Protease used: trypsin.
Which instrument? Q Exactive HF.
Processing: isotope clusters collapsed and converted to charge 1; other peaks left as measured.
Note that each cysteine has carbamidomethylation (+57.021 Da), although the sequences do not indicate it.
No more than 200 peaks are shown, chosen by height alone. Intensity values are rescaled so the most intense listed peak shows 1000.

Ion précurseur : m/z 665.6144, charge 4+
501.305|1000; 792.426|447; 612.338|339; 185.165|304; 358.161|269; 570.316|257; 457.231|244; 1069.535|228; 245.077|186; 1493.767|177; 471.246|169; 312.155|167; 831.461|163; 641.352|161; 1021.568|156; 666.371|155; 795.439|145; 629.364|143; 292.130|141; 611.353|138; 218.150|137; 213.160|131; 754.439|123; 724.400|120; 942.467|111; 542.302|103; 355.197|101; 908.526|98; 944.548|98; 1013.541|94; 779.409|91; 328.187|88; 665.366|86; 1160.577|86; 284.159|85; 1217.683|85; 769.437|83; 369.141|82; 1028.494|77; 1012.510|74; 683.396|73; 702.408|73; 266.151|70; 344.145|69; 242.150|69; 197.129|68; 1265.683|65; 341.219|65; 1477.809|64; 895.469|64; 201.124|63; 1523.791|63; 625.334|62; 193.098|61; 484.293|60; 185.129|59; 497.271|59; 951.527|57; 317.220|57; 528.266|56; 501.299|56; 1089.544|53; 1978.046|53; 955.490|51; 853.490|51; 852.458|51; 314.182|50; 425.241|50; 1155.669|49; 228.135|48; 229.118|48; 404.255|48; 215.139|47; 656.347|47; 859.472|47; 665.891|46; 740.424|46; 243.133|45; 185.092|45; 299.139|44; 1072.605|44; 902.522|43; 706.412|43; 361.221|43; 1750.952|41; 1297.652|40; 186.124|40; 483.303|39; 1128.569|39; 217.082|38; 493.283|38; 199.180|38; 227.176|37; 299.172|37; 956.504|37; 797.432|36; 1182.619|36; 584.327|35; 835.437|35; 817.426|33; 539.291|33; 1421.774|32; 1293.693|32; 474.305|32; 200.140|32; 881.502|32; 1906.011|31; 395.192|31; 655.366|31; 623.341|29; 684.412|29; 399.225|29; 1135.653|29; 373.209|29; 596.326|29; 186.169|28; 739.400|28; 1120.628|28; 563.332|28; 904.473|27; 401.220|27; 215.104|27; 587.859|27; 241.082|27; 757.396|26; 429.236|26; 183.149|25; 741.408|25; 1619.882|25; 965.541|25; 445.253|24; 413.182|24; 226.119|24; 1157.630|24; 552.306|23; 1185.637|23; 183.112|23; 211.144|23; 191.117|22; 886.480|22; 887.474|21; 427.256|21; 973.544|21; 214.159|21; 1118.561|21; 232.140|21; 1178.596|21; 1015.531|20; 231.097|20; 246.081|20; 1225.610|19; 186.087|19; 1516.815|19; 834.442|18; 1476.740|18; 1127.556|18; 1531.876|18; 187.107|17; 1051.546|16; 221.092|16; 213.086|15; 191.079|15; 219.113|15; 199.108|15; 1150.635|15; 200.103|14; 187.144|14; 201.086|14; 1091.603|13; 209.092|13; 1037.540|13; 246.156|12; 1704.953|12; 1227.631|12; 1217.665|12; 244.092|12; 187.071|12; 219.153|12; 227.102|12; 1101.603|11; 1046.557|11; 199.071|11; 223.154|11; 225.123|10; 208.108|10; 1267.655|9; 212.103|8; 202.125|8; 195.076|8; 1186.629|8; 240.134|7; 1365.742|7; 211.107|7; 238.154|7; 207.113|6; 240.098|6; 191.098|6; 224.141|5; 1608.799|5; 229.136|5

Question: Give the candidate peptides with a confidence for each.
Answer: IVDELIAVQGKPVDIGGYYQPSVAK
Est. probability: 99%

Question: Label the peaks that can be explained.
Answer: 218.150 -> y(2); 317.220 -> y(3); 404.255 -> y(4); 501.305 -> y(5); 629.364 -> y(6); 792.426 -> y(7); 955.490 -> y(8); 1012.510 -> y(9); 1069.535 -> y(10); 1182.619 -> y(11); 1297.652 -> y(12); 1493.767 -> y(14); 1906.011 -> y(18); 213.160 -> b(2); 328.187 -> b(3); 457.231 -> b(4); 570.316 -> b(5); 683.396 -> b(6); 754.439 -> b(7); 1704.953 -> b(17); 200.140 -> y(2)-H2O; 201.124 -> y(2)-NH3; 242.150 -> y(5)-H2O 2+; 611.353 -> y(6)-H2O; 612.338 -> y(6)-NH3; 1476.740 -> y(14)-NH3; 895.469 -> y(17)-NH3 2+; 1157.630 -> y(22)-H2O 2+; 552.306 -> b(5)-H2O; 1021.568 -> b(10)-NH3; 185.165 -> a(2); 429.236 -> a(4); 185.092 -> PS internal; 185.129 -> IA internal; 186.087 -> QG internal; 186.124 -> GK internal; 187.107 -> SV internal; 193.098 -> GY-CO internal; 197.129 -> PV internal; 199.180 -> LI-CO internal; 215.104 -> VD internal; 215.139 -> EL-CO internal; 217.082 -> DE-CO internal; 221.092 -> GY internal; 225.123 -> EL-H2O internal; 226.119 -> QP internal; 227.176 -> LI internal; 228.135 -> VQ internal; 229.118 -> DI internal; 243.133 -> EL internal; 245.077 -> DE internal; 266.151 -> PSV-H2O internal; 284.159 -> PSV internal; 292.130 -> YQ internal; 299.172 -> AVQ internal; 312.155 -> PVD internal; 314.182 -> QGK internal; 344.145 -> VDE internal; 355.197 -> PSVA internal; 358.161 -> DEL internal; 425.241 -> PVDI internal; 427.256 -> ELIA internal; 471.246 -> DELI internal; 186.169 -> a(2) isotope; 202.125 -> y(2)-NH3 isotope; 219.153 -> y(2) isotope; 229.136 -> VQ internal isotope; 246.081 -> DE internal isotope

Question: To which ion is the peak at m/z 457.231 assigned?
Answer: The ion observed at m/z 457.231 is b(4). It represents the first 4 residues (IVDE), charge 1+.